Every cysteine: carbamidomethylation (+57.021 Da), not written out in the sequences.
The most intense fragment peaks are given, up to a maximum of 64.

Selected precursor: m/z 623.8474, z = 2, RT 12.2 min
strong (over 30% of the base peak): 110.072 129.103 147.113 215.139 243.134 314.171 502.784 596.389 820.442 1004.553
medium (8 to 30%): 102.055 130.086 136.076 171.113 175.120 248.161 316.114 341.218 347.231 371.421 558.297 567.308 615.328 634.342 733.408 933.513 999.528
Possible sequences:
#1 LEALSVKEETK (99%)
PTMs: none
Theoretical neutral mass: 1245.6816 Da
Protein match: Ran-specific GTPase-activating protein (RANBP1, P43487)
Location: 184-194
Measured neutral mass: 1245.680 Da
Peak identities:
| m/z | ion |
|---|---|
| 243.134 | b2 |
| 215.139 | a2 |
| 314.171 | b3 |
| 129.103 | y1-H2O |
| 820.442 | y7 |
| 502.784 | y9++ |
| 1004.553 | y9 |
| 147.113 | y1 |
| 248.161 | y2 |
| 130.086 | y1-NH3 |
| 567.308 | y10++ |
| 733.408 | y6 |
| 102.055 | immonium E |
| 615.328 | parent-NH3++ |
| 558.297 | y10-H2O++ |
| 999.528 | b9 |
| 634.342 | y5 |

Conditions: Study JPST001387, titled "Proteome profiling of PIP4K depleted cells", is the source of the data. Species sampled: Homo sapiens. The sample: strain: U2OS; material: cells. Digestion enzyme: trypsin. Spectra from Q Exactive.